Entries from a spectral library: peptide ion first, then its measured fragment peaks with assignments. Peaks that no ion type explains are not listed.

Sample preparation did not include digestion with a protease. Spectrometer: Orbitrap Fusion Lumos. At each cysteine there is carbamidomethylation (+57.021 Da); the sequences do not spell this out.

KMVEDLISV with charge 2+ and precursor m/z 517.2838
mz = 118.086 | I = 0.23 | ion = y1
mz = 187.107 | I = 0.09 | ion = y2-H2O
mz = 201.123 | I = 0.05 | ion = int. IS
mz = 205.118 | I = 0.86 | ion = y2
mz = 358.160 | I = 0.05 | ion = int. EDL
mz = 359.210 | I = 0.06 | ion = b3
mz = 457.228 | I = 0.08 | ion = int. VEDL
mz = 471.245 | I = 0.05 | ion = int. EDLI
mz = 488.253 | I = 0.07 | ion = b4
mz = 585.269 | I = 0.08 | ion = b5-H2O
mz = 603.279 | I = 0.26 | ion = b5
mz = 688.368 | I = 0.12 | ion = a6
mz = 698.353 | I = 0.12 | ion = b6-H2O
mz = 716.363 | I = 1.00 | ion = b6
mz = 801.452 | I = 0.19 | ion = a7
mz = 811.435 | I = 0.07 | ion = b7-H2O
mz = 829.447 | I = 0.70 | ion = b7
mz = 898.468 | I = 0.11 | ion = b8-H2O
mz = 916.478 | I = 0.21 | ion = b8
Confidence: 99%

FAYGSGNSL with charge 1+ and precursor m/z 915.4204
mz = 136.075 | I = 0.07 | ion = immonium Y
mz = 316.124 | I = 0.09 | ion = int. GSGN
mz = 346.133 | I = 0.08 | ion = int. SGNS
mz = 372.186 | I = 0.07 | ion = y4-H2O
mz = 382.174 | I = 0.07 | ion = b3
mz = 439.197 | I = 0.07 | ion = b4
mz = 460.203 | I = 0.07 | ion = y5-NH3
mz = 477.230 | I = 0.13 | ion = y5
mz = 498.232 | I = 0.09 | ion = a5
mz = 508.218 | I = 0.10 | ion = b5-H2O
mz = 516.239 | I = 0.11 | ion = y6-H2O
mz = 517.223 | I = 0.15 | ion = y6-NH3
mz = 526.230 | I = 0.11 | ion = b5
mz = 534.252 | I = 0.39 | ion = y6
mz = 555.257 | I = 0.07 | ion = a6
mz = 565.239 | I = 0.09 | ion = b6-H2O
mz = 583.249 | I = 0.08 | ion = b6
mz = 679.300 | I = 0.19 | ion = y7-H2O
mz = 680.283 | I = 0.22 | ion = y7-NH3
mz = 697.313 | I = 1.00 | ion = y7
mz = 766.315 | I = 0.15 | ion = b8-H2O
mz = 767.300 | I = 0.12 | ion = b8-NH3
mz = 768.349 | I = 0.08 | ion = y8
mz = 784.323 | I = 0.30 | ion = b8
mz = 897.407 | I = 0.31 | ion = precursor-H2O
mz = 898.395 | I = 0.35 | ion = precursor-NH3
Confidence: 99%

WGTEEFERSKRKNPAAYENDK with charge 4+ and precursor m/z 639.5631
mz = 129.102 | I = 0.02 | ion = y1-H2O
mz = 130.086 | I = 0.01 | ion = y1-NH3
mz = 147.112 | I = 0.01 | ion = y1
mz = 159.091 | I = 0.09 | ion = immonium W
mz = 244.108 | I = 0.01 | ion = b2
mz = 262.138 | I = 0.01 | ion = y2
mz = 376.180 | I = 0.01 | ion = y3
mz = 668.290 | I = 0.01 | ion = y5
mz = 739.323 | I = 0.03 | ion = y6
mz = 771.377 | I = 0.01 | ion = y19+++
mz = 1799.882 | I = 0.07 | ion = b15-NH3
mz = 1870.901 | I = 0.05 | ion = b16-NH3
mz = 1952.983 | I = 0.04 | ion = y16
mz = 2082.029 | I = 0.06 | ion = y17
mz = 2193.070 | I = 0.02 | ion = y18-H2O
mz = 2211.069 | I = 0.12 | ion = y18
mz = 2312.116 | I = 0.24 | ion = y19
mz = 2351.128 | I = 0.19 | ion = y20-H2O
mz = 2369.138 | I = 1.00 | ion = y20
mz = 2392.090 | I = 0.04 | ion = b20-NH3
Confidence: 99%

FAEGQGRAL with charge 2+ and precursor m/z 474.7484
mz = 102.055 | I = 0.02 | ion = immonium E
mz = 120.081 | I = 0.51 | ion = immonium F
mz = 132.102 | I = 0.01 | ion = y1
mz = 173.092 | I = 0.02 | ion = int. AE-CO
mz = 191.117 | I = 0.36 | ion = a2
mz = 201.086 | I = 0.04 | ion = int. AE
mz = 203.138 | I = 0.01 | ion = y2
mz = 219.112 | I = 0.24 | ion = b2
mz = 348.154 | I = 0.03 | ion = b3
mz = 359.239 | I = 0.01 | ion = y3
mz = 399.209 | I = 0.01 | ion = int. GQGR
mz = 416.260 | I = 0.16 | ion = y4
mz = 527.292 | I = 0.03 | ion = y5-NH3
mz = 544.319 | I = 0.10 | ion = y5
mz = 584.314 | I = 0.03 | ion = y6-NH3
mz = 601.340 | I = 0.65 | ion = y6
mz = 712.372 | I = 0.14 | ion = y7-H2O
mz = 730.382 | I = 1.00 | ion = y7
mz = 783.409 | I = 0.01 | ion = y8-H2O
mz = 801.419 | I = 0.54 | ion = y8
Confidence: 99%